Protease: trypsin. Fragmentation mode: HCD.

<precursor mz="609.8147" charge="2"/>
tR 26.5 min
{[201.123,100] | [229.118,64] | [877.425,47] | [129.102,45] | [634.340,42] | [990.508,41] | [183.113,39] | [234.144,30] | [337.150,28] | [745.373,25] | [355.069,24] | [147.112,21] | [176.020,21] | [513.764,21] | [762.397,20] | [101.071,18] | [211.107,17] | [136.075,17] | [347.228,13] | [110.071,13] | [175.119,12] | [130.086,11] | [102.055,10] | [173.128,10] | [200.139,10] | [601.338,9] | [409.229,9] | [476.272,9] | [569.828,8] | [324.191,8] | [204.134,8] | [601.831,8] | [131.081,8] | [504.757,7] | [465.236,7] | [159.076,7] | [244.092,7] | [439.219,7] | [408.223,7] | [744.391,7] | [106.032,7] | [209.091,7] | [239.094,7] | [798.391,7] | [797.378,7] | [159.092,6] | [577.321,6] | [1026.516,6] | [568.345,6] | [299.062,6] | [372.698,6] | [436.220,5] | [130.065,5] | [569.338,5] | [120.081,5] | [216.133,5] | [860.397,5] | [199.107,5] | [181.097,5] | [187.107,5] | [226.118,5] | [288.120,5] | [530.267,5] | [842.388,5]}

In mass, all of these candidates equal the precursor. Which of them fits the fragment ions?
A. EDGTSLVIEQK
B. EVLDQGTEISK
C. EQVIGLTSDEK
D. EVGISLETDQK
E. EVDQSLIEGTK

The peptide is EVLDQGTEISK (B).

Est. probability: 99%
Fragment assignments: immonium Q (101.071) | a_1 (102.055) | y_1-18 (129.102) | y_1-17 (130.086) | internal GT-28 (131.081) | y_1 (147.112) | internal GT (159.076) | a_2 (201.123) | b_2-18 (211.107) | y_2-18 (216.133) | b_2 (229.118) | y_2 (234.144) | internal DQ (244.092) | internal GTE (288.120) | b_3-18 (324.191) | y_3 (347.228) | y_7-18^2 (372.698) | y_8^2 (439.219) | y_4 (476.272) | y_5 (577.321) | y_6 (634.340) | y_7-18 (744.391) | y_7-17 (745.373) | y_7 (762.397) | y_8-17 (860.397) | y_8 (877.425) | y_9 (990.508)